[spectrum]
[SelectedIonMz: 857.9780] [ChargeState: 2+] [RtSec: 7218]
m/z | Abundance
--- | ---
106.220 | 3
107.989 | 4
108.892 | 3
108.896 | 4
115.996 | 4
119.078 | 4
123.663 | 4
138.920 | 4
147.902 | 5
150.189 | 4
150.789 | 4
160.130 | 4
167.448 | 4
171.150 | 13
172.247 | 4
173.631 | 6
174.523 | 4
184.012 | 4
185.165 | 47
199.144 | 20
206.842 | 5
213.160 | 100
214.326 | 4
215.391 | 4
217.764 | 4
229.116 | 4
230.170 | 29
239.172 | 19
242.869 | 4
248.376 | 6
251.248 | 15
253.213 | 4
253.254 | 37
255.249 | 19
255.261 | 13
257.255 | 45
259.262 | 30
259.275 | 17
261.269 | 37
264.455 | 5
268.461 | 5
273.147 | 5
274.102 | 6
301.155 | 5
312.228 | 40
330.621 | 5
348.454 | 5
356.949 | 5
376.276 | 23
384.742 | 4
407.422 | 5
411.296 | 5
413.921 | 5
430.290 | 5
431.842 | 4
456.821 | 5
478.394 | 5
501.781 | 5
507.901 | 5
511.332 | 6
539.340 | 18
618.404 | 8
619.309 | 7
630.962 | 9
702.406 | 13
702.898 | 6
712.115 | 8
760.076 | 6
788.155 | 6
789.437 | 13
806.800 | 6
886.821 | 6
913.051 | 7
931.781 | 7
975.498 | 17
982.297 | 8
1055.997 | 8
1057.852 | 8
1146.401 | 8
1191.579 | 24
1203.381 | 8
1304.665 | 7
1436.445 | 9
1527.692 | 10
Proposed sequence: IVVVITDGESYYK(+229.16)
Est. probability: 99%
Modified residues: a TMT 6/10/11-plex tag on K13
Molecular formula: C77[13C]4H128N15[15N]O24
Calculated monoisotopic mass: 1713.9392 Da
Mass error: +1.3 ppm
Backbone bonds with an ion: 9 of 12
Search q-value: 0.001
Protein: VWFA domain-containing protein (MGAL_10B020814, A0A8B6CPW3)
Protein positions: 141-153
Organism: Mytilus galloprovincialis
Precursor neutral mass: 1713.941 Da
Fragment assignments: {"185.17": "a2", "213.16": "b2", "230.17": "intact tag", "274.10": "int TDG", "312.23": "b3", "376.28": "y1", "411.30": "b4", "539.34": "y2", "702.41": "y3", "789.44": "y4", "975.50": "y6", "1191.58": "y8", "1304.67": "y9"}

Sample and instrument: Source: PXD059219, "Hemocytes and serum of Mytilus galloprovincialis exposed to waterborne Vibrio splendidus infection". The sample material stems from Mytilus galloprovincialis. Sample details: run type: fraction series; material: hemocytes; tmt mix: 5 control and 5 Vibrio splendidus infected pools; fraction: high pH fraction 4. The digestion used trypsin. Acquisition instrument: LTQ Orbitrap Elite.